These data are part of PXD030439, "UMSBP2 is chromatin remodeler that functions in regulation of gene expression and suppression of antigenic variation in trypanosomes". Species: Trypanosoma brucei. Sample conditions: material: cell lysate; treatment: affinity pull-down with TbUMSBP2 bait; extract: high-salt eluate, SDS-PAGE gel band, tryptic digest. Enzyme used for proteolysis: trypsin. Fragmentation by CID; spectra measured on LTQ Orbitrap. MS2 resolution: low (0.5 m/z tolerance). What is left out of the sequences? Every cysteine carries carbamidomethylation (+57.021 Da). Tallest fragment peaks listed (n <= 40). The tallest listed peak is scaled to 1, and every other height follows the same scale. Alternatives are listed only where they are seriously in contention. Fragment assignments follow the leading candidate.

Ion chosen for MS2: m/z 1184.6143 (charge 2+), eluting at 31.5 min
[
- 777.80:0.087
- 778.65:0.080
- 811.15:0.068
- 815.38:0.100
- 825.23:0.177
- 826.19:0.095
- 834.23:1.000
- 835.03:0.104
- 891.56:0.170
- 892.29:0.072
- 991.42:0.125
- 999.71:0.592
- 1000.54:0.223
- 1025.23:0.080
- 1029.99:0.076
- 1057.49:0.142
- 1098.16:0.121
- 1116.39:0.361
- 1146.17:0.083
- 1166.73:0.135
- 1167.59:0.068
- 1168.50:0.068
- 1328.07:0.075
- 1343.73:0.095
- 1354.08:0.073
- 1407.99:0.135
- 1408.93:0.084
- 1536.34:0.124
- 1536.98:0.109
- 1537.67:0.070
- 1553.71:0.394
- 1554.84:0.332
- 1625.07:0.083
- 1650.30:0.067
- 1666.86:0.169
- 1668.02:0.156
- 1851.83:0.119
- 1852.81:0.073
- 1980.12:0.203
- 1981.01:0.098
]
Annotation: 777.80 is y13^2, 815.38 is b8, 834.23 is y14^2, 891.56 is y15^2, 999.71 is y17^2, 1025.23 is b10, 1057.49 is y18^2, 1116.39 is y9, 1343.73 is y11, 1553.71 is y13, 1554.84 is y13 isotope, 1666.86 is y14, 1668.02 is y14 isotope, 1851.83 is b17, 1852.81 is b17 isotope, 1980.12 is b18, 1981.01 is b18 isotope
Sequence: GVVDSEDLPLNISRENLQQNK
Posterior probability: 99%
Other contenders: none found
Calculated mass: 2367.2030 Da
Matched intensity: 64%
Bond coverage: 9 of 20
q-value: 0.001
Protein match: Heat shock protein 83 (HSP83, P12861)
Neutral mass: 2367.214 Da